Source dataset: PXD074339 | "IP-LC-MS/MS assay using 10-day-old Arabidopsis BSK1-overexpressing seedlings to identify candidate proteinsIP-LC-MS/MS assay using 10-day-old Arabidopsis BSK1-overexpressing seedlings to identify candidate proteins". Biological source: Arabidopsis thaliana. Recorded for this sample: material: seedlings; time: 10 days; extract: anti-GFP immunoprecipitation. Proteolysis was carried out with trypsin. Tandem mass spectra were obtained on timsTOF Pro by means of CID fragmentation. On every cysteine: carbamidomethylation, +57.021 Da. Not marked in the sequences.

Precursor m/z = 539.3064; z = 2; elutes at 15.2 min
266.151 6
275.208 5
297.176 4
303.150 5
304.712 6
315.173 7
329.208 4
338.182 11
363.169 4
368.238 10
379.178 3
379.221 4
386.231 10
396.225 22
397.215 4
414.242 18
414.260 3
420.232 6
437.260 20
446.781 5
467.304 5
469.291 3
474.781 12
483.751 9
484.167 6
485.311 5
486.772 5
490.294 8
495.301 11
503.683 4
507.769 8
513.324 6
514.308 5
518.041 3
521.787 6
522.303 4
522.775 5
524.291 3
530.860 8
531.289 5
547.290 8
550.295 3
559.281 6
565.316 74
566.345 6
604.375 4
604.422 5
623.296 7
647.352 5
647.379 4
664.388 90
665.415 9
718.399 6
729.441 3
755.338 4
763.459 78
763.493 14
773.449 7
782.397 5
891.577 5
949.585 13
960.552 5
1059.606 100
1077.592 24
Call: EGKVVQVYR (99%)
Modifications: none
Elemental formula: C48H80N14O14
Theoretical neutral mass: 1076.5978 Da
Matched intensity: 47%
Cleavages seen: 6 of 8
Protein: Large ribosomal subunit protein uL24z (RPL26A, P51414)
Position in protein: 66-74
Taxon: Arabidopsis thaliana
Residues the ladder does not order: G2-K3, Y8-R9
Assigned peaks:
315.17 → b3
338.18 → y2
396.23 → b4-H2O
397.22 → b4-NH3
414.24 → b4
420.23 → y3-NH3
437.26 → y3
474.78 → y8++
495.30 → b5-H2O
565.32 → y4
647.35 → y5-NH3
664.39 → y5
763.46 → y6